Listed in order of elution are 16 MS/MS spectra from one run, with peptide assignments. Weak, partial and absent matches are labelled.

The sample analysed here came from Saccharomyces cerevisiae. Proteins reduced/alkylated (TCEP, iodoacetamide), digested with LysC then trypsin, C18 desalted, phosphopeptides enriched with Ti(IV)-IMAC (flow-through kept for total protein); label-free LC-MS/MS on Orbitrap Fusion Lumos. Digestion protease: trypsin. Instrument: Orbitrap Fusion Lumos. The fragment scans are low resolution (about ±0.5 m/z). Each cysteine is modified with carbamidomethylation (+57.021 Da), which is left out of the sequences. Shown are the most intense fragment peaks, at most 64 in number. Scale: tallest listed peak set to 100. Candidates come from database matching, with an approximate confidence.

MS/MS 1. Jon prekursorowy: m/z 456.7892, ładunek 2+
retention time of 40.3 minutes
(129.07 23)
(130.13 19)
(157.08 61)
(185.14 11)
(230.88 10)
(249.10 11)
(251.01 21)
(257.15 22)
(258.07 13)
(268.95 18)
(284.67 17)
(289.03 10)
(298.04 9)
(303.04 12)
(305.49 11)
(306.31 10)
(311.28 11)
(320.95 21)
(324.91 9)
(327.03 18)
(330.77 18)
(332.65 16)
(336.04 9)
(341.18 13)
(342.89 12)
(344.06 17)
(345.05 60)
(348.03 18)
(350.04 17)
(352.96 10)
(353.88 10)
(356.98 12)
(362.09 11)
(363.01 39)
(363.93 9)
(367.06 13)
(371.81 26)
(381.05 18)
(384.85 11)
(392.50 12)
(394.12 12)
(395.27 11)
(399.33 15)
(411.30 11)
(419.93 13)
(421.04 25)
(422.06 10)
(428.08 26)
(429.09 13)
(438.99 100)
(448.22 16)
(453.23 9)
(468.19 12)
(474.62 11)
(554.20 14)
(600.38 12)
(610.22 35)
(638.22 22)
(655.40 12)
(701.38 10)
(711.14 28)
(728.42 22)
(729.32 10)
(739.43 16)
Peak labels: 157.08 (a2); 185.14 (b2); 428.08 (b4); 638.22 (b6); 728.42 (y6); 729.32 (y6 iso1)
Peptide matches:
- ALSRPIQK	fairly confident, 85%
- something else	doubtful, 15%
Monoisotopic mass: 911.5553 Da
Backbone bonds with an ion: 3 of 7
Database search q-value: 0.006
Precursor neutral mass: 911.564 Da
Residues the ladder does not order: A1-L2, S3-R4, P5-I6, Q7-K8

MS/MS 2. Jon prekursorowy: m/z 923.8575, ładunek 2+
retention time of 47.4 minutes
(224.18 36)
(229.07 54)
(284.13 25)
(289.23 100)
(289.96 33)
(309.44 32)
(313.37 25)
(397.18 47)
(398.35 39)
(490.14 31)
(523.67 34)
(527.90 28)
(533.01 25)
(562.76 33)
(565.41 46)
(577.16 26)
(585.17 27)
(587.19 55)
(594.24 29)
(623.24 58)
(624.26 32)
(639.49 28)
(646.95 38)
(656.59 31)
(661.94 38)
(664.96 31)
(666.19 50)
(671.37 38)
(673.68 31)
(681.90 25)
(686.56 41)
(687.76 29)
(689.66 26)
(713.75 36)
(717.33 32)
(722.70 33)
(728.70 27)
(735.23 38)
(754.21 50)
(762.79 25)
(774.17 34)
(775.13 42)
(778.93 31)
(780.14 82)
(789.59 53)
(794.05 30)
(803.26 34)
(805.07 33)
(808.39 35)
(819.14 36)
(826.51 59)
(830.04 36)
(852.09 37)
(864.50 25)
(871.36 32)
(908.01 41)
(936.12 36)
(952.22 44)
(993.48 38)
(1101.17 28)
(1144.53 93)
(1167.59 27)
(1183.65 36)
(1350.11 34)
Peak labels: 289.23 (y2); 490.14 (y4); 587.19 (y5); 754.21 (y6); 803.26 (y7-H3PO4 or y15++); 852.09 (y16++)
Peptide matches:
- SGPPSDSSSGSM[Oxidation]S[Phospho]PNSNR	tentative, 45%
- SGPPSDSS[Phospho]SGSM[Oxidation]SPNSNR	doubtful, 10%
- SGPPSDS[Phospho]SSGSM[Oxidation]SPNSNR	doubtful, 10%
- SGPPSDSSS[Phospho]GSM[Oxidation]SPNSNR	doubtful, 10%
- something else	doubtful, 25%
These differ only in where the modification sits.
Precursor neutral mass: 1845.700 Da

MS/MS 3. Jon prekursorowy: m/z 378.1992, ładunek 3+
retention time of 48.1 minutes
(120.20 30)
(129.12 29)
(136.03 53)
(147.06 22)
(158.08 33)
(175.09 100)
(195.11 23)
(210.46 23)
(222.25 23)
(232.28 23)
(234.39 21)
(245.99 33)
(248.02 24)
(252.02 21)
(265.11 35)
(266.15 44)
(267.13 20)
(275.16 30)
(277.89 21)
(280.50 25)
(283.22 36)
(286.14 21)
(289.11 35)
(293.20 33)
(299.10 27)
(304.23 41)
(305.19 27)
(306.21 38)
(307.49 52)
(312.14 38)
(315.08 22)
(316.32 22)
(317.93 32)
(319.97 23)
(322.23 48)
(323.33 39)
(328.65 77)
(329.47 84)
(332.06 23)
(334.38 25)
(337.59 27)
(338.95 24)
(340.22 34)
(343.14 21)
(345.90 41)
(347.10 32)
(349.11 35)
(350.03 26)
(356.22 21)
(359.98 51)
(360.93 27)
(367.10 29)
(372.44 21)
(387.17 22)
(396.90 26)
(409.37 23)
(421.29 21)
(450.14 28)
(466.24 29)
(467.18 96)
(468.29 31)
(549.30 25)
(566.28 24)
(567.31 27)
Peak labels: 129.12 (b2); 136.03 (Imm-Y); 175.09 (y1); 266.15 (b3); 304.23 (y2); 334.38 (y5++); 367.10 (b4); 372.44 (precursor-H2O+++); 466.24 (b5); 467.18 (y3); 468.29 (y3 iso1); 549.30 (y4-NH3 or b6-H2O); 566.28 (y4); 567.31 (b6)
Peptide matches:
- AGHTVTVYER	fairly confident, 95%
Monoisotopic mass: 1131.5673 Da
Backbone bonds with an ion: 8 of 9
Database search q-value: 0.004
Precursor neutral mass: 1131.576 Da
Residues the ladder does not order: A1-G2

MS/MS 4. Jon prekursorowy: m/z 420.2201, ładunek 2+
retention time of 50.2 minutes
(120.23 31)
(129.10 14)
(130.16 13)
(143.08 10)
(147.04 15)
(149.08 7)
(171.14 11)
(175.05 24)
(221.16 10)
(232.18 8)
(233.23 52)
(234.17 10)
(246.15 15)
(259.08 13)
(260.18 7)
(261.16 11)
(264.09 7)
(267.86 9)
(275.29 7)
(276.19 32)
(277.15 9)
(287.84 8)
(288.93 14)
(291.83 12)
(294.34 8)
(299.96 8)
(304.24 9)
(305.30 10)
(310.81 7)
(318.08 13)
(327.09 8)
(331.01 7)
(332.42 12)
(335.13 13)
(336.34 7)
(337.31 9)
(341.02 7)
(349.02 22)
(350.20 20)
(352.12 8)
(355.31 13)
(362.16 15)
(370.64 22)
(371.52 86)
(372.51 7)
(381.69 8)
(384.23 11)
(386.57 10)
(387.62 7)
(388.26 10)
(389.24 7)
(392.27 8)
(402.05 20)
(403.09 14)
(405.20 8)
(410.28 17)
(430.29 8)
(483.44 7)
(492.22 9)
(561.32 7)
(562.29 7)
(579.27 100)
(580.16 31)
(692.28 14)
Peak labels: 175.05 (y1); 233.23 (a2); 259.08 (y2-NH3); 261.16 (b2); 276.19 (y2); 405.20 (y3); 492.22 (y4); 561.32 (y5-H2O); 562.29 (y5-NH3); 579.27 (y5); 580.16 (y5 iso1); 692.28 (y6)
Peptide matches:
- FISSETR	fairly confident, 95%
Monoisotopic mass: 838.4185 Da
Backbone bonds with an ion: 6 of 6
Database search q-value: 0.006
Precursor neutral mass: 838.426 Da
Residues the ladder does not order: none

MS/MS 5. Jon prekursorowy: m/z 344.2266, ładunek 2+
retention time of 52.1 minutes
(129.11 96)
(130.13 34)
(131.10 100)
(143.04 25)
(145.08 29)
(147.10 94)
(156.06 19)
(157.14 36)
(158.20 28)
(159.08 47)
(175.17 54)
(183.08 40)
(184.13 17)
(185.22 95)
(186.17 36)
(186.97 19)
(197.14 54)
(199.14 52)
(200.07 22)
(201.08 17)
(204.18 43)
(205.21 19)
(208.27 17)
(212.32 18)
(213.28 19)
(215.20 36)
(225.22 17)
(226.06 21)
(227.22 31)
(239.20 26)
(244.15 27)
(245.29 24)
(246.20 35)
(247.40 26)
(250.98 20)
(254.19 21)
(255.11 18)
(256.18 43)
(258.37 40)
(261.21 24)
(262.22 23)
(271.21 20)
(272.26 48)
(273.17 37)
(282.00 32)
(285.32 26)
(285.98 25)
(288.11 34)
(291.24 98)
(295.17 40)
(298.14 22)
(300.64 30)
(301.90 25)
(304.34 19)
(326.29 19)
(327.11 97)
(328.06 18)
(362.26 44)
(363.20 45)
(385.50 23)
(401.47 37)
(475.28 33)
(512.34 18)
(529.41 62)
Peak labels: 147.10 (y1); 185.22 (a2); 204.18 (y2); 213.28 (b2); 291.24 (y3); 326.29 (b3); 362.26 (y4); 475.28 (y5)
Peptide matches:
- VLIASGK	fairly confident, 90%
Monoisotopic mass: 686.4327 Da
Backbone bonds with an ion: 5 of 6
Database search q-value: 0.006
Precursor neutral mass: 686.439 Da
Residues the ladder does not order: V1-L2

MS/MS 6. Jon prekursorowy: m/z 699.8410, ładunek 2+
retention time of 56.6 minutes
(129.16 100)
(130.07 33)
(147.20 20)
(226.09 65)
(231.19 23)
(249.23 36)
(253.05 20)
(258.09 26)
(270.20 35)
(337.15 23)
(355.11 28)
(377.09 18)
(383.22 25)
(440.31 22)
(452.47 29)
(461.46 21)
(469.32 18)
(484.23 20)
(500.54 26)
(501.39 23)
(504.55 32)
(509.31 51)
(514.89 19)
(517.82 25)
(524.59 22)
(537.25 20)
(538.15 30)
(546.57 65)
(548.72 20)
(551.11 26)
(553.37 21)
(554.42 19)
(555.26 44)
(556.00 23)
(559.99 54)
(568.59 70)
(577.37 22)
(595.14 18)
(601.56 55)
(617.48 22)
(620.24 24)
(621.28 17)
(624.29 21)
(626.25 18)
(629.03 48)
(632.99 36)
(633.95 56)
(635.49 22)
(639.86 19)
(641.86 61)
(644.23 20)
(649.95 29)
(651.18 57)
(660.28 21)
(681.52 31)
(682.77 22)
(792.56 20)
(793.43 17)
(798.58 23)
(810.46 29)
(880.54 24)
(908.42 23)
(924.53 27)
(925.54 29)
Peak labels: 231.19 (y2-H2O); 249.23 (y2); 253.05 (b2-NH3); 270.20 (b2); 377.09 (y3); 383.22 (b3); 484.23 (b4); 553.37 (b5-H3PO4); 620.24 (y5); 651.18 (precursor-H3PO4++); 681.52 (b6-H3PO4); 810.46 (b7-H3PO4); 908.42 (b7); 924.53 (b8-H3PO4)
Peptide matches:
- LRITS[Phospho]QENKTE	fairly confident, 85%
- LRIT[Phospho]SQENKTE	doubtful, 10%
These differ only in where the modification sits.
Monoisotopic mass: 1397.6552 Da
Backbone bonds with an ion: 7 of 10
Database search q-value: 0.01
Precursor neutral mass: 1397.667 Da
Residues the ladder does not order: L1-R2, S5-Q6, T10-E11

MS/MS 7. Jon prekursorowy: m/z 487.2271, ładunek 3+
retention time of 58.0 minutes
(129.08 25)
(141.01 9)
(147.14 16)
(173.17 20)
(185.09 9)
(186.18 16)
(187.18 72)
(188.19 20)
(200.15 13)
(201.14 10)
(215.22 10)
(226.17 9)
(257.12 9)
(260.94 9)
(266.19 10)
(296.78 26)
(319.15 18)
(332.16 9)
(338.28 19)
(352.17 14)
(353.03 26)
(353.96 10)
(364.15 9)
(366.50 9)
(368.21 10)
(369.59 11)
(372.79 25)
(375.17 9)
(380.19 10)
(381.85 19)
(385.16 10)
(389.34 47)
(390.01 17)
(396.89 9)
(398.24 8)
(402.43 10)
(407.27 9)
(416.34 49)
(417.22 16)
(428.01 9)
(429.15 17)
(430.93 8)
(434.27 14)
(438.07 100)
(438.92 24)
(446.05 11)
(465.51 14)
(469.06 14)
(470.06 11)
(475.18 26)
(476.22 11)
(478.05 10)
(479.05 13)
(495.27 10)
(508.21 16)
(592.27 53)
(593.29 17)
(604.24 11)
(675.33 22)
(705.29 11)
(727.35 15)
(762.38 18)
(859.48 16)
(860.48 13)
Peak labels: none made
Peptide matches: no peptide assigned
Precursor neutral mass: 1458.659 Da

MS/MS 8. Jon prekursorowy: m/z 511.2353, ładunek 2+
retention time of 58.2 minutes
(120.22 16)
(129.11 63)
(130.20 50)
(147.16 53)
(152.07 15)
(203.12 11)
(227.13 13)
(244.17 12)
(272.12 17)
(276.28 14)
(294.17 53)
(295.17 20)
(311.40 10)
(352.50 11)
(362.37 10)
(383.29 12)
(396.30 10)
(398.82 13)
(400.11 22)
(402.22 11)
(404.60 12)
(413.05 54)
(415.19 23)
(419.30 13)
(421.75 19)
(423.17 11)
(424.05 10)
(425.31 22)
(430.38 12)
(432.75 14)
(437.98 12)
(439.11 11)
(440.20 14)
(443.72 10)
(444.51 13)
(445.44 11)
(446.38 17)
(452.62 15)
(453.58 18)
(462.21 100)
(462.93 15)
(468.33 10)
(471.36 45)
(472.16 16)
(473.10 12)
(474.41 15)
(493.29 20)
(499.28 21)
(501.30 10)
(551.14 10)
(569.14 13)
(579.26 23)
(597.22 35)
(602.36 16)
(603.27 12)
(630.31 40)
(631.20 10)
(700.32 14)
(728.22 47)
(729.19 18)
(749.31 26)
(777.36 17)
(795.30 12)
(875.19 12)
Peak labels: 120.22 (Imm-F); 129.11 (y1-H2O); 147.16 (y1); 227.13 (b2-NH3); 244.17 (b2); 294.17 (y2); 400.11 (b4-H3PO4); 425.31 (y3); 462.21 (precursor-H3PO4++); 499.28 (b5-H3PO4); 579.26 (b5-H2O); 597.22 (b5); 630.31 (b6-H3PO4); 631.20 (b6-H3PO4 iso1); 728.22 (b6); 729.19 (b6 iso1); 777.36 (b7-H3PO4)
Peptide matches:
- SRS[Phospho]SVMFK	leaning, 65%
- SRSS[Phospho]VMFK	doubtful, 20%
These differ only in where the modification sits.
Precursor neutral mass: 1020.456 Da

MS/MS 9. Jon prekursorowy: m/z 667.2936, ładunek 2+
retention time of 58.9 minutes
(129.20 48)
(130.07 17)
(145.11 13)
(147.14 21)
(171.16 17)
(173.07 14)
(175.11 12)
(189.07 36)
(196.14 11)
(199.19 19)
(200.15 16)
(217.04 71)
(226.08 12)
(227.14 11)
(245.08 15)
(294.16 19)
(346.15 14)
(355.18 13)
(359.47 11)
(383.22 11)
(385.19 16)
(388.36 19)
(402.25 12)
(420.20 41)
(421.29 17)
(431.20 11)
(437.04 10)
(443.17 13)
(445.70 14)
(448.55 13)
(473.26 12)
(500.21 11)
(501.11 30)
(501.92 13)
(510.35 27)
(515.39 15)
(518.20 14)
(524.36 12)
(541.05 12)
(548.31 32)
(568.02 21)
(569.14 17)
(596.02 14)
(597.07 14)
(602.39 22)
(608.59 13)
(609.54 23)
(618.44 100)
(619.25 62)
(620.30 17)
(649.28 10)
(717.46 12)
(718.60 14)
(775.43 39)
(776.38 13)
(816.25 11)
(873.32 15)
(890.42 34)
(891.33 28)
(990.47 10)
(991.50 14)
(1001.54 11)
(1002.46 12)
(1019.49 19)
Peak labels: none made
Peptide matches: no peptide assigned
Precursor neutral mass: 1332.573 Da

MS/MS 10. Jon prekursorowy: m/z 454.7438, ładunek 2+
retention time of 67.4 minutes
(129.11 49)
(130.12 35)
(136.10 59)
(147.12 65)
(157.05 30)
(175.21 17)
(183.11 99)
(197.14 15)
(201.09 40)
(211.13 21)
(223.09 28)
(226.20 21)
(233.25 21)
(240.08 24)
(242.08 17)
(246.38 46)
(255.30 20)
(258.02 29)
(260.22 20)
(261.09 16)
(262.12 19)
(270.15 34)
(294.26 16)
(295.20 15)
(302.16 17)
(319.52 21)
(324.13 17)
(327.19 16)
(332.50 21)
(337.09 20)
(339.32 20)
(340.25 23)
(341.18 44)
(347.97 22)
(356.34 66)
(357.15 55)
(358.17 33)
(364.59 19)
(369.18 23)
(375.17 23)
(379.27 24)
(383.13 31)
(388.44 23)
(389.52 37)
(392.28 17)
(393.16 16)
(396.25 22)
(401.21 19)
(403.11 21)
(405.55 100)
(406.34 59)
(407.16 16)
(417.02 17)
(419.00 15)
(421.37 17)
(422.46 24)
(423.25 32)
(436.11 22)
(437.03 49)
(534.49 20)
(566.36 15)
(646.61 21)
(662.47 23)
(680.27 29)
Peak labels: 129.11 (y1-H2O); 136.10 (Imm-Y); 147.12 (y1); 201.09 (a2); 211.13 (b2-H2O); 260.22 (y2); 340.25 (b3-H2O); 423.25 (y3); 680.27 (y5)
Peptide matches:
- EVEQYLK	leaning, 65%
- something else	doubtful, 35%
Precursor neutral mass: 907.473 Da

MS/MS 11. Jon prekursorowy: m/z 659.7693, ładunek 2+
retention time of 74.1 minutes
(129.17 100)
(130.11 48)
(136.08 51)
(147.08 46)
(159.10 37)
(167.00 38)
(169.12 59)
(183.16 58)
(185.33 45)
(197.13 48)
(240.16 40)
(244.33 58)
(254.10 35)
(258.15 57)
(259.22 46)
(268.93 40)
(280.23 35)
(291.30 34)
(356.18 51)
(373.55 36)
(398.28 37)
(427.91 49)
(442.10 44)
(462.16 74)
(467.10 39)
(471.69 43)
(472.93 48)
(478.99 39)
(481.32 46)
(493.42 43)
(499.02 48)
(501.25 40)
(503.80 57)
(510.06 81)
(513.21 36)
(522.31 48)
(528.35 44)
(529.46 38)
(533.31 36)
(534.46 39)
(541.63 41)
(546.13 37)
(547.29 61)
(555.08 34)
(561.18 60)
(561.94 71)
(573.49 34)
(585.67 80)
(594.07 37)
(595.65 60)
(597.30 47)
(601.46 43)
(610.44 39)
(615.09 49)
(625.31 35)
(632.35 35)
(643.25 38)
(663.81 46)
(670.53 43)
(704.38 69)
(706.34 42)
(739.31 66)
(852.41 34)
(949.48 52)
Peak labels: 136.08 (Imm-Y); 147.08 (y1); 462.16 (y4); 467.10 (b4); 625.31 (y5); 739.31 (y6); 852.41 (y7); 949.48 (y8)
Peptide matches:
- DSS[Phospho]PINYGEEK	leaning, 65%
- DS[Phospho]SPINYGEEK	doubtful, 30%
These differ only in where the modification sits.
Precursor neutral mass: 1317.524 Da

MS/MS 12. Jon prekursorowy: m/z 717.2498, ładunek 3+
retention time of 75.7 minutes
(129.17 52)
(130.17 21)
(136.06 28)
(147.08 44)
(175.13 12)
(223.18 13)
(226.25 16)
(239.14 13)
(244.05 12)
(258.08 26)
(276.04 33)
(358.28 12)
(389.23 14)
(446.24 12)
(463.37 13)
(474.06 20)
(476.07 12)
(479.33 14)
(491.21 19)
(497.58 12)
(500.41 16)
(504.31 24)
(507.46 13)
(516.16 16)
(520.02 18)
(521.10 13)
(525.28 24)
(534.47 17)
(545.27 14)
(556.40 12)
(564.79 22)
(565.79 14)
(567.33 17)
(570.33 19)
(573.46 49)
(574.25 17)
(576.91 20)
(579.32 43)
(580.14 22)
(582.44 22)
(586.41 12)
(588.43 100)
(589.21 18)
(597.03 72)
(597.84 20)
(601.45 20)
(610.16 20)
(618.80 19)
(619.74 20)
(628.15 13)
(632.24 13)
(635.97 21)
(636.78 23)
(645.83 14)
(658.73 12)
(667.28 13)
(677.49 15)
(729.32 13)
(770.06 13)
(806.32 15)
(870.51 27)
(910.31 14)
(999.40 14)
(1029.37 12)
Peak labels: none made
Peptide matches: unassigned
Precursor neutral mass: 2148.728 Da

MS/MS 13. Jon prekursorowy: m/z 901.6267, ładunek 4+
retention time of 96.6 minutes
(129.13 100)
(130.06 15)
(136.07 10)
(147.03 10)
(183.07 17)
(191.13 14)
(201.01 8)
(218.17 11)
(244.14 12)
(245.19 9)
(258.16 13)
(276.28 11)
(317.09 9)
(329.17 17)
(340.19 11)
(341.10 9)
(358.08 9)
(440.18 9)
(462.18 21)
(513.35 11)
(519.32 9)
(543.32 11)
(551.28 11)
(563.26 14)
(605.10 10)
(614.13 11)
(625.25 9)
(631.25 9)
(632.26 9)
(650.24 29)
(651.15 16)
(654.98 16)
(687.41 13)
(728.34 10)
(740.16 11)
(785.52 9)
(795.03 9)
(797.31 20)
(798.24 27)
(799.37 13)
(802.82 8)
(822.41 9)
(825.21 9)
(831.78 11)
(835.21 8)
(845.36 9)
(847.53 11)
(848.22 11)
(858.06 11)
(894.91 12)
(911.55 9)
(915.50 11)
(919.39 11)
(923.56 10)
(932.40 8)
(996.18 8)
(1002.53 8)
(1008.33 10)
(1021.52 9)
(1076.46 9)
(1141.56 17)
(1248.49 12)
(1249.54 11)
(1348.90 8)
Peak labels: none made
Peptide matches: unknown
Precursor neutral mass: 3602.478 Da

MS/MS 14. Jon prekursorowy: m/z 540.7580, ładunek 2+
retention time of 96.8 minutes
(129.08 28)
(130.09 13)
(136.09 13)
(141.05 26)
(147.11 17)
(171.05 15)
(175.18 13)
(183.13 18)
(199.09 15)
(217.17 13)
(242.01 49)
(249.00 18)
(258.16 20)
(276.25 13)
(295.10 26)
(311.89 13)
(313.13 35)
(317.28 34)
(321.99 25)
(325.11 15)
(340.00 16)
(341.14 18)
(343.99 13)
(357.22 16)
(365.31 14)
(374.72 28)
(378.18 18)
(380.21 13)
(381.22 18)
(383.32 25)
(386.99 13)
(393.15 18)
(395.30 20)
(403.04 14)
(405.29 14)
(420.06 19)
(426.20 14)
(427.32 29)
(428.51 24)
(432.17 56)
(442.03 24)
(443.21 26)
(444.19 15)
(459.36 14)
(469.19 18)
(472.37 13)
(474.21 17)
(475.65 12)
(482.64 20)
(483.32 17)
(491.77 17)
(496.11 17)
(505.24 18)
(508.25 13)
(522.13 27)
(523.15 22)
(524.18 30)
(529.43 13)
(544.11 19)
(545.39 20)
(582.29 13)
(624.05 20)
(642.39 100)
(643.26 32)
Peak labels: none made
Peptide matches: not identified
Precursor neutral mass: 1079.501 Da

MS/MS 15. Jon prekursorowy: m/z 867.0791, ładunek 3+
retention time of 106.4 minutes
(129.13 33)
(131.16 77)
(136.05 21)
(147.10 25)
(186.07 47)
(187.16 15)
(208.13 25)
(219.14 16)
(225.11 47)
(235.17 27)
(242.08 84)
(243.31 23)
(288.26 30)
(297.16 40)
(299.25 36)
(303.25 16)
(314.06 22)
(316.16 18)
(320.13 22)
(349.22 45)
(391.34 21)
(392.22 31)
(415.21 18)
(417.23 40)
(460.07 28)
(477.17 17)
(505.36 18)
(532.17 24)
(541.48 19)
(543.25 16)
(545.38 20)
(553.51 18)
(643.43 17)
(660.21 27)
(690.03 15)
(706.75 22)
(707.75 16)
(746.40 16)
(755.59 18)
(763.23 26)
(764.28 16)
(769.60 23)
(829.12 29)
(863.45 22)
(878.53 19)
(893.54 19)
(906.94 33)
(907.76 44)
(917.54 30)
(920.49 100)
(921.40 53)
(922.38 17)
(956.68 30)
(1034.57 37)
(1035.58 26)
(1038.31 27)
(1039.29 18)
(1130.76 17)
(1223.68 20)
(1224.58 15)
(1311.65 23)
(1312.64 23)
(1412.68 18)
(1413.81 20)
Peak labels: 129.13 (y1-H2O); 136.05 (Imm-Y); 147.10 (y1); 225.11 (b2-NH3); 242.08 (b2); 299.25 (b3); 303.25 (y3); 417.23 (y4); 532.17 (y5); 660.21 (y6); 746.40 (b7); 829.12 (y15-H3PO4++); 906.94 (y17-H3PO4++); 920.49 (y8); 921.40 (y8 iso1); 1034.57 (y9 or b18++); 1038.31 (y19-H3PO4++); 1130.76 (y21-H3PO4++); 1311.65 (y12-H3PO4); 1312.64 (y12-H3PO4 iso1); 1412.68 (y13-H3PO4); 1413.81 (y13-H3PO4 iso1)
Peptide matches:
- LQGQYVGVMITAS[Phospho]HNPYQDNGVK	leaning, 70%
- LQGQYVGVMIT[Phospho]ASHNPYQDNGVK	doubtful, 30%
These differ only in where the modification sits.
Precursor neutral mass: 2598.215 Da

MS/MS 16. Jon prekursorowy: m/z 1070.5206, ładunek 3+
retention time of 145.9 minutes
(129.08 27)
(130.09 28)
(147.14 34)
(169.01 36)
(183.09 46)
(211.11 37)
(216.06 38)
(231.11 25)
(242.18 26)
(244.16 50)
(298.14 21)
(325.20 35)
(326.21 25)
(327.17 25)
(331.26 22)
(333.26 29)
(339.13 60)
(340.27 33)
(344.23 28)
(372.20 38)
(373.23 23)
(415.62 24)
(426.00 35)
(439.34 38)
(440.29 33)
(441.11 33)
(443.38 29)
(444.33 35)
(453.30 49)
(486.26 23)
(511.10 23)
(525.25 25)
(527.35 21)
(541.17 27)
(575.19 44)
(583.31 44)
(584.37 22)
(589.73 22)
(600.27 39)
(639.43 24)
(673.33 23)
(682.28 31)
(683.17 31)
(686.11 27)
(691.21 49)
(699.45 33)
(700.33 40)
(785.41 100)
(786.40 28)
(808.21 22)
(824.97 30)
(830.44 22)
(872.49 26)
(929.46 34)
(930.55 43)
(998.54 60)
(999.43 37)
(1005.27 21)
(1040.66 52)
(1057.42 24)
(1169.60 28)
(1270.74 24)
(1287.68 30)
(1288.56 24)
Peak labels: none made
Peptide matches: no confident match
Precursor neutral mass: 3208.540 Da